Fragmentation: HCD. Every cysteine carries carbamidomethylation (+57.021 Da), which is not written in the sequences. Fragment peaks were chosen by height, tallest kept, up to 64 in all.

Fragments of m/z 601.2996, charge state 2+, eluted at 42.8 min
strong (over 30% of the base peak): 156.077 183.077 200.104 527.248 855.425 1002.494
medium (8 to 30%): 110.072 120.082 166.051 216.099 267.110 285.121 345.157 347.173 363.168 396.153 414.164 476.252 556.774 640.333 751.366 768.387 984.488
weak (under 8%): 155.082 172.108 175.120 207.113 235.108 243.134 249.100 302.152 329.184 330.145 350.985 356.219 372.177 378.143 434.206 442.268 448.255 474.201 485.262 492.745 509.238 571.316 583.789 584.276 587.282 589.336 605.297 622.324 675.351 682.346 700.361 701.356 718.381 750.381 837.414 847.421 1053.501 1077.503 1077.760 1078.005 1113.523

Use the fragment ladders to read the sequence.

At charge 2+, a precursor m/z of 601.2996 gives a neutral mass of 1200.585 Da.

We read the y series from the C-terminus, starting from water plus a proton (19.018):
y1 156.077: +137.059 = H
y2 285.121: +129.044 = E
y3 414.164: +129.043 = E
y4 527.248: +113.084 = L/I
y5 640.333: +113.085 = L/I
y6 768.387: +128.054 = Q
y7 855.425: +87.038 = S
y8 1002.494: +147.069 = F
MH+ exceeds the last y ion by 199.10, corresponding to a gap (could be A + Q, in either order)

Start at 1.007 (a proton) and follow the b series from the N-terminus:
b2 200.104: +199.097 = a gap (could be A + Q, in either order)
b3 347.173: +147.069 = F
b4 434.206: +87.033 = S
b6 675.351: +241.145 = a gap (could be L/I + Q, in either order)

What the steps support is (199.097 Da)FSQLLEEH; they leave the rest open. L is written for L/I.

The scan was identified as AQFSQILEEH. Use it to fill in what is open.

The gap of 199.097 is AQ, calculated 199.096.
The peptide's calculated mass is 1200.578 Da.

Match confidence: secure, 99%
Ion assignments:
110.072,immonium H
120.082,immonium F
156.077,y1
172.108,a2
183.077,b2-NH3
200.104,b2
207.113,int FS-CO
216.099,int SQ
235.108,int FS
243.134,int LE
267.110,y2-H2O
285.121,y2
329.184,int SQI
330.145,b3-NH3
345.157,int QFS-H2O
347.173,b3
356.219,int ILE
363.168,int QFS
372.177,int LEE
396.153,y3-H2O
414.164,y3
434.206,b4
442.268,int SQIL
476.252,int FSQI
485.262,int ILEE
492.745,y8-H2O++
509.238,y4-H2O
527.248,y4
556.774,y9-H2O++
622.324,y5-H2O
640.333,y5
675.351,b6
750.381,y6-H2O
751.366,y6-NH3
768.387,y6
837.414,y7-H2O
855.425,y7
984.488,y8-H2O
1002.494,y8
1113.523,y9-NH3